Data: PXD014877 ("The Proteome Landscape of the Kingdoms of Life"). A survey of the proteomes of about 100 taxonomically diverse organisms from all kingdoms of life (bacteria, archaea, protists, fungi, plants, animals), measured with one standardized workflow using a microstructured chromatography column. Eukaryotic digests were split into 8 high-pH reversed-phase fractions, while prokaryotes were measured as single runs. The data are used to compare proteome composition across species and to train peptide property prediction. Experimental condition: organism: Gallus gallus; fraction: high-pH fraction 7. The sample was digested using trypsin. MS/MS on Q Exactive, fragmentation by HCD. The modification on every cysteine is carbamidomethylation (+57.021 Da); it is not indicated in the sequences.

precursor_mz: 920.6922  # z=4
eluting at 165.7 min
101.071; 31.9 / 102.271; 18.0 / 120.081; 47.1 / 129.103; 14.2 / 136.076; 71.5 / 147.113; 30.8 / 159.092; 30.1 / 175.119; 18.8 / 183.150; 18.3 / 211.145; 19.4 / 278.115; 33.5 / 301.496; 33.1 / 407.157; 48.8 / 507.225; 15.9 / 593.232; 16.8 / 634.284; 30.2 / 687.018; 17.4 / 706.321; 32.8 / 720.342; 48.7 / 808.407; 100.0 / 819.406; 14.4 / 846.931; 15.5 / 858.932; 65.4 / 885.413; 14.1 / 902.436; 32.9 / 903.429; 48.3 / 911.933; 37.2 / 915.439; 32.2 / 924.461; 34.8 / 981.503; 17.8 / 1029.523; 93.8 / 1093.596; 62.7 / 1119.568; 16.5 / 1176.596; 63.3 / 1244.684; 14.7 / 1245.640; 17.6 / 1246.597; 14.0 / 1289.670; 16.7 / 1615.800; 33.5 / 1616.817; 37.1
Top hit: YNEWLQDGSQLSSNPLMTPDNLGSSGAAVHTYVK [0.90]
PTMs: none
Elemental formula: C160H243N43O55S
Cleavages seen: 12 of 33
Source protein: Ribosomal protein S6 kinase alpha-5 (RPS6KA5, Q5F3L1)
Taxon: Gallus gallus
Observed mass: 3678.740 Da
Annotated peaks:
101.071,immonium Q
129.103,y1-H2O
136.076,immonium Y
147.113,y1
159.092,immonium W
183.150,int PL-CO
211.145,int PL
278.115,b2
407.157,b3
593.232,b4
706.321,b5
808.407,y16++
858.932,y17++
915.439,y18-H2O++
924.461,y18++
1029.523,y20++
1119.568,y11
1176.596,y12
1289.670,y13
1615.800,y16
1616.817,y16 M+1